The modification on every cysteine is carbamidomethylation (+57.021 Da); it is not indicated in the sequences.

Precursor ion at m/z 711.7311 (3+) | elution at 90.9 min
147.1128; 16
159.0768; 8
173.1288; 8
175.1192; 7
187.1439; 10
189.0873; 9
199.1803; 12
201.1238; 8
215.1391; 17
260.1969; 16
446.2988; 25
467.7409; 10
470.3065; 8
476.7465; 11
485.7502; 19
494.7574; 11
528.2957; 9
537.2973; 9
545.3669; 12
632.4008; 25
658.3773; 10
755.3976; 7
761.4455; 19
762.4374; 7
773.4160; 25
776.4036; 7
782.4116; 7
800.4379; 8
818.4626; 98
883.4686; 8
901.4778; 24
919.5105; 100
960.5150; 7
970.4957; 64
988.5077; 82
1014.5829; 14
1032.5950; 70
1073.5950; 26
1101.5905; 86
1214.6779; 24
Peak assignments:
y1	147.1128
y2	260.1969
y4	446.2988
y5	545.3669
y6	632.4008
y7	761.4455
y8	818.4626
y9	919.5105
y10	1032.5950
b2	189.0873
b7	773.4160
b8	901.4778
b9	988.5077
b9²⁺	494.7574
b10	1101.5905
b11	1214.6779
y4-NH3²⁺	215.1391
y10-H2O	1014.5829
b8-H2O	883.4686
b9-H2O	970.4957
b9-H2O²⁺	485.7502
a9	960.5150
a10	1073.5950
int(TG)	159.0768
int(SI-CO)	173.1288
int(SI)	201.1238
int(TLRV)	470.3065
Best hit: STTLRVDQSILTGESVSVIK
Chance of being right: 0.99
Modified residues: none; Molecular formula: C91H161N25O33; Calculated monoisotopic mass: 2132.1689 Da; Precursor error: +1.2 ppm; Matched intensity: 88%; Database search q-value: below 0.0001; Neutral mass: 2132.171 Da

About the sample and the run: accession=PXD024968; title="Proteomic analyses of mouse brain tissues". The analysed material came from Mus musculus. Proteins were proteolysed with trypsin. Data were collected with HCD fragmentation on Q Exactive HF.